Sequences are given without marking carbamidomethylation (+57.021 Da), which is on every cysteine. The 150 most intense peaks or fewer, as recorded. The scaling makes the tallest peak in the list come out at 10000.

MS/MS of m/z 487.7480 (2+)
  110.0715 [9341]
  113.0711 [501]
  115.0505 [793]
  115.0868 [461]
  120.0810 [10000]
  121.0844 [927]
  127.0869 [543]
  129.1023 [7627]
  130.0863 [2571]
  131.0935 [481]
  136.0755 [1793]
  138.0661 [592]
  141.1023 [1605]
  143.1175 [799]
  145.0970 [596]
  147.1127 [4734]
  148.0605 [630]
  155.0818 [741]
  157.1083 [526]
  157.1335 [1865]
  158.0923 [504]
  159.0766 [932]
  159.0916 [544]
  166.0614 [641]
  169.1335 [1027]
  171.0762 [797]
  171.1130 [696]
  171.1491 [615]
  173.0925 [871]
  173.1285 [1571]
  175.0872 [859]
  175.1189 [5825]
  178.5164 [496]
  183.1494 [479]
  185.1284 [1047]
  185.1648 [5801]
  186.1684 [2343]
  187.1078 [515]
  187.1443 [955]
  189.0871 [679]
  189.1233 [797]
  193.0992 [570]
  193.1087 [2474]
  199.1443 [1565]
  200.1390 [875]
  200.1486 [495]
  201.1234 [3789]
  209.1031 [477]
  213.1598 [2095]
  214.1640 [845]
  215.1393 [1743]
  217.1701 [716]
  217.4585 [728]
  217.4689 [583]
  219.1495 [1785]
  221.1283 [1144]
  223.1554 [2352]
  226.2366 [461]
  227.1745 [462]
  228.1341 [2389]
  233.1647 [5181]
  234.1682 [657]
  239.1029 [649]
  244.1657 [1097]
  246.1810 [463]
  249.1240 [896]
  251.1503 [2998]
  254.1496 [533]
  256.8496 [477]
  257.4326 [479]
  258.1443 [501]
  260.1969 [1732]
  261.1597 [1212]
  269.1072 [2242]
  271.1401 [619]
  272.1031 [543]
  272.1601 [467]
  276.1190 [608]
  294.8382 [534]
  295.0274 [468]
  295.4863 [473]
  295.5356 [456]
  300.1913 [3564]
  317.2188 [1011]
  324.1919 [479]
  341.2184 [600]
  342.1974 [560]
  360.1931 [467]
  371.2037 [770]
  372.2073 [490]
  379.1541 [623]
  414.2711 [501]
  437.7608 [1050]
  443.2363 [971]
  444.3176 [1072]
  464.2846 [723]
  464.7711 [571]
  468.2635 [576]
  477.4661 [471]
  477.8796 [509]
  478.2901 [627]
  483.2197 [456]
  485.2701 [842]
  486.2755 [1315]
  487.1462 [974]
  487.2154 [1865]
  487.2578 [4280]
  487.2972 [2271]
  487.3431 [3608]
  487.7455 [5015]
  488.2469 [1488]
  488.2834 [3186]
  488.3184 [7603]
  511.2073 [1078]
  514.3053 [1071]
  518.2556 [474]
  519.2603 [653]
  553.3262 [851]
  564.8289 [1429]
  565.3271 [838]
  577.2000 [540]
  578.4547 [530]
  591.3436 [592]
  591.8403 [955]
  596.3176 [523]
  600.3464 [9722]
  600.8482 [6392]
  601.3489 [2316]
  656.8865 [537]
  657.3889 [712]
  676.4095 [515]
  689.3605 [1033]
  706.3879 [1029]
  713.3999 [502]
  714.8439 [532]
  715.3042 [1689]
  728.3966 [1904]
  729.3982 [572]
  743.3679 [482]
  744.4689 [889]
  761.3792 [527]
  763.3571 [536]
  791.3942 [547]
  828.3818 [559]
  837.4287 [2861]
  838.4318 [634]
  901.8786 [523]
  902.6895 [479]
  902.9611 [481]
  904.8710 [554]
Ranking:
1. HMQNFGLK: 99%
Calculated monoisotopic mass: 973.4804 Da | Error: +1.1 ppm | Share of listed intensity explained: 28% | Bond coverage: 6 of 7 | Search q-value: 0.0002 | Protein: Glycerate-and formate-dehydrogenase (A0A0F7SL99) | Residues: 239-246
Peak assignments:
y1 147.11
y2 260.20
y3 317.22
y4 464.28
y6 706.39
y7 837.43
b2 269.11
b4 511.21
b6 715.30
b7 828.38
y1-18 129.10
y1-17 130.09
y3-17 300.19
y6-17 689.36
b3-18 379.15
prec^2 487.75
immonium H 110.07
immonium F 120.08
immonium F 13C 121.08
prec^2 13C 488.25
y7 13C 838.43

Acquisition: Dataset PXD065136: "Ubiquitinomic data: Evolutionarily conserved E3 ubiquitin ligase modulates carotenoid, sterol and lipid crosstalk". The sample under study is from Phaffia rhodozyma. Sample conditions: strain: CBS 6938; genotype: wild type; material: cells; time: 12 h culture; extract: K-ε-GG ubiquitin remnant peptide enrichment. Proteins were proteolysed with trypsin. Instrument: Q Exactive HF-X; fragmentation: HCD.